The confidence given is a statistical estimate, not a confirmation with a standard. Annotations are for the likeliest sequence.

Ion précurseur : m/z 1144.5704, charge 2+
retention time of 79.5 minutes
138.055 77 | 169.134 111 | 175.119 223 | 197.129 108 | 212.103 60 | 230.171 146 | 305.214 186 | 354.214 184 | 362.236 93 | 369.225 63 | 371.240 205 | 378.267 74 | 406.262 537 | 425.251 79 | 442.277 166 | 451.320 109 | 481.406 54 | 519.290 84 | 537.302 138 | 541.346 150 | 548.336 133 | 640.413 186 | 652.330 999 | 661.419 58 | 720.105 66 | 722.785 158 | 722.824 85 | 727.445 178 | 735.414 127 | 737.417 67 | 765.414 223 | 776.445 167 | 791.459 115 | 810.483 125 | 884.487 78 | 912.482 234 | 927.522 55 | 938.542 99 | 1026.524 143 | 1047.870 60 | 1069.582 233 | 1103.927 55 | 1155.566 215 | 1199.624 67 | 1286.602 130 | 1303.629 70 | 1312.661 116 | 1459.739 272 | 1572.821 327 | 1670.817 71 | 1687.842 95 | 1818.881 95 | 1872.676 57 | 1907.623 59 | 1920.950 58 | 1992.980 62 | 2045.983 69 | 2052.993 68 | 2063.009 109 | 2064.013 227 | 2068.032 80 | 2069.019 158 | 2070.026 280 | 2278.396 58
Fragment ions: 175.119 y1+, 371.240 y3+, 442.277 y4+, 541.346 y5+, 640.413 y6+, 727.445 y7+, 406.262 b1+, 537.302 b2+, 652.330 b3+, 765.414 b4+, 912.482 b5+, 1026.524 b6+, 1155.566 b7+, 1286.602 b8+, 354.214 y3-NH3+, 425.251 y4-NH3+, 810.483 y8-CH4SO+, 938.542 y9-CH4SO+, 1069.582 y10-CH4SO+, 1312.661 y12-CH4SO+, 1459.739 y13-CH4SO+, 1572.821 y14-CH4SO+, 1687.842 y15-CH4SO+, 1818.881 y16-CH4SO+, 519.290 b2-H2O+, 378.267 a1+, 737.417 a4+, 884.487 a5+, 169.134 int PV-CO, 197.129 int PV, 305.214 whole tag
What it could be:
  [TMTpro]-TMDIFNEMQM[Oxidation]SVVAPVR | leaning, 75%
  [TMTpro]-TMDIFNEM[Oxidation]QMSVVAPVR | doubtful, 20%
The peaks do not settle the modification site.
Source protein: Reticulon-4 (Rtn4, Q9JK11); Position in protein: 347-363

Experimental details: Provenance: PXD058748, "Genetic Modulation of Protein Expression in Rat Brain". organism=Rattus norvegicus. Sample conditions: material: whole brain. The protease used was trypsin. Measured on Orbitrap Fusion (HCD).